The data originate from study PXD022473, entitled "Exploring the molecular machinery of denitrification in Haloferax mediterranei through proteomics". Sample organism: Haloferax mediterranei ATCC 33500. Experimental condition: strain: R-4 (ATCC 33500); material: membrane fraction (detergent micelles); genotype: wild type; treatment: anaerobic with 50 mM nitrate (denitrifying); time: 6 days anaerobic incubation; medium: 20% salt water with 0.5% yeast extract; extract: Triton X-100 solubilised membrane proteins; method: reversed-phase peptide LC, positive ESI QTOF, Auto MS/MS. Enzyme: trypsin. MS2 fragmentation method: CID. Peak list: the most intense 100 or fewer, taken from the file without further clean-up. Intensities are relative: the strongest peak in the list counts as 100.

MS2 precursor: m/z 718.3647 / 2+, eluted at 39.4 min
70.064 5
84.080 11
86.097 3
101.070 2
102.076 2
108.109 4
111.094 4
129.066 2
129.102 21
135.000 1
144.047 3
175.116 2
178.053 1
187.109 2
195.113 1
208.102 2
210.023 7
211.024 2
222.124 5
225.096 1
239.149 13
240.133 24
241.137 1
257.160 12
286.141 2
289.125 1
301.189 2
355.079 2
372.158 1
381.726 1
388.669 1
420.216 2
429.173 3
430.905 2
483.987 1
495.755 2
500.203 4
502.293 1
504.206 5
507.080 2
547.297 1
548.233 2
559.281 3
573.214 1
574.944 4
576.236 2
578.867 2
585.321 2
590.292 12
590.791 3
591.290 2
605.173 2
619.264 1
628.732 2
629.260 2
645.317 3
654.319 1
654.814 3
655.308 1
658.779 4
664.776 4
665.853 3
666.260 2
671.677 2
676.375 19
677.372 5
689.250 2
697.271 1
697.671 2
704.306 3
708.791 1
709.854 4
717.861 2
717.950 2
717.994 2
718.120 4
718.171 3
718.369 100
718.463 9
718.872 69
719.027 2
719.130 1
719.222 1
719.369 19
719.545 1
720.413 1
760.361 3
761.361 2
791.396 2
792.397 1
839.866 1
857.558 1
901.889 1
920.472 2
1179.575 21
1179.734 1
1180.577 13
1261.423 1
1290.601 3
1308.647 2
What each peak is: 70.06 P immonium; 84.08 K-NH3 immonium; 86.10 L/I immonium; 101.07 Q immonium; 129.07 internal GA; 175.12 y1; 239.15 b2-H2O; 240.13 b2-NH3; 241.14 b2-NH3 13C; 257.16 b2; 504.21 internal PYGAD; 590.29 y11++; 590.79 y11++ 13C; 591.29 y11++ 13C2; 645.32 y12-H2O++; 654.32 y12++; 676.38 y6; 677.37 y6 13C; 709.85 precursor-NH3++; 718.37 precursor++; 718.87 precursor++ 13C; 760.36 b7; 761.36 b7 13C; 791.40 y7; 792.40 y7 13C; 1179.58 y11; 1180.58 y11 13C; 1290.60 y12-NH3
Ranked matches:
1. KQPYGADPYAGLR - 90%
Theoretical neutral mass: 1434.7256 Da | Error: -7.5 ppm | Bonds covered: 5 of 12 | From protein: Large ribosomal subunit protein uL4 (rpl4LP, I3R7Q8) | Location: 43-55 | Species: Haloferax mediterranei | Precursor neutral mass: 1434.715 Da | Residues the ladder does not order: P3-A6, P8-L12